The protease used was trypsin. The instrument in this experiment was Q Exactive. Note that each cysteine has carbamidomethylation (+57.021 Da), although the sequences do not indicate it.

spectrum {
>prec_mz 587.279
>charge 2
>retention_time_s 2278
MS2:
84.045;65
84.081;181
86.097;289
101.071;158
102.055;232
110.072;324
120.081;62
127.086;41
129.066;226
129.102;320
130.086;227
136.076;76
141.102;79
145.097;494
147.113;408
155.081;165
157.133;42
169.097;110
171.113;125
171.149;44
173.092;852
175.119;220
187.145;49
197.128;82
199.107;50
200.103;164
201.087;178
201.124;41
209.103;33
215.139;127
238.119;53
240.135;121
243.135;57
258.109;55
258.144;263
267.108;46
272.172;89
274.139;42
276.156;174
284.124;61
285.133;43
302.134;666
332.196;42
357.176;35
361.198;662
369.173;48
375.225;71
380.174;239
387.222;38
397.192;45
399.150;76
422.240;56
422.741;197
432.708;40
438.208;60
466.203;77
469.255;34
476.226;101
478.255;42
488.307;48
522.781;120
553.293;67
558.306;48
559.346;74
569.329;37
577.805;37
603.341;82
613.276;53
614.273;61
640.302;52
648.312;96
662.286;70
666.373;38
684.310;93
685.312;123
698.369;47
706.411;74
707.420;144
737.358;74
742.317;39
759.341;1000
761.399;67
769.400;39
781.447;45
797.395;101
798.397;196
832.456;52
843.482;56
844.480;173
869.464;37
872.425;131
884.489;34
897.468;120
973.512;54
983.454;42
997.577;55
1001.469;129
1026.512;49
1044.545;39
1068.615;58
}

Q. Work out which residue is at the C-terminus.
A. That is arginine (R).

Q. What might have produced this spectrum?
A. TAELPADDWR (99%)

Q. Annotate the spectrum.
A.
175.119: y1 +R
361.198: y2 +W
476.226: y3 +D
662.286: y5 +AD
759.341: y6 +P
380.174: y6^2
872.425: y7 +L
1001.469: y8 +E
173.092: b2 +TA
302.134: b3 +E
742.317: y6-NH3
983.454: y8-H2O
155.081: b2-H2O
284.124: b3-H2O
145.097: a2
274.139: a3
141.102: int PA-CO
169.097: int PA
201.087: int AE
215.139: int EL-CO
243.135: int EL
399.150: int PADD
84.045: Imm-E-H2O
86.097: Imm-L/I
102.055: Imm-E

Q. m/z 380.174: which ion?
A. m/z 380.174 is identified as y6^2, representing the last 6 residues (PADDWR), charge 2+.